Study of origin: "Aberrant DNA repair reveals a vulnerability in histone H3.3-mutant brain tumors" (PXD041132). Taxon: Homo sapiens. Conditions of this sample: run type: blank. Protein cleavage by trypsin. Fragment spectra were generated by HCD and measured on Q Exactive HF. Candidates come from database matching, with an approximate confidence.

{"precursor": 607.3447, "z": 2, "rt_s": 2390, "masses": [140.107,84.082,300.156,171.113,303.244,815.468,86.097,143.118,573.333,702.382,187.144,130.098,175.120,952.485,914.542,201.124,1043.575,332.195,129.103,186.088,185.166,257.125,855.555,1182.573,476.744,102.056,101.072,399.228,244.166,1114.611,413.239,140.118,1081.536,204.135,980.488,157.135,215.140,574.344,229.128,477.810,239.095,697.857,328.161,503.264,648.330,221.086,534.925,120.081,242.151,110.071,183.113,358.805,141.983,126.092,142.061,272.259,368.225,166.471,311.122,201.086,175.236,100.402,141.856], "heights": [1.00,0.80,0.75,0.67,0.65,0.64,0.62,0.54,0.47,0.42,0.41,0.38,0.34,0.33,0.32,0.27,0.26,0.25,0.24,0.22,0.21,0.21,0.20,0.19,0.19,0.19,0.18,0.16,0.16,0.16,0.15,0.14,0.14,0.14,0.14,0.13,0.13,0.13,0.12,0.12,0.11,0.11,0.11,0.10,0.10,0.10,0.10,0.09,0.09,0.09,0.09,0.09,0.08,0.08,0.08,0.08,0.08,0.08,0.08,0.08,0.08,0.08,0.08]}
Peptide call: VAEVLEGK(prop)GAGK - high
Formula: C53H92N14O18 | Theoretical neutral mass: 1212.6714 Da | Share of listed intensity explained: 47% | Bond coverage: 8 of 11 | Protein: Alanyl-tRNA editing protein Aarsd1 (AARSD1, Q9BTE6) | Location: 369-380 | Taxon: Homo sapiens | Observed mass: 1212.675 Da
Peak assignments:
84.082 → K-NH3 immonium
86.097 → L/I immonium
102.056 → E immonium
129.103 → y_1-H2O
143.118 → a_2
171.113 → b_2
186.088 → int GAG
204.135 → y_2
300.156 → b_3
332.195 → y_4
399.228 → b_4
413.239 → int AEVL
573.333 → y_6
702.382 → y_7
815.468 → y_8
914.542 → y_9
1043.575 → y_10
1114.611 → y_11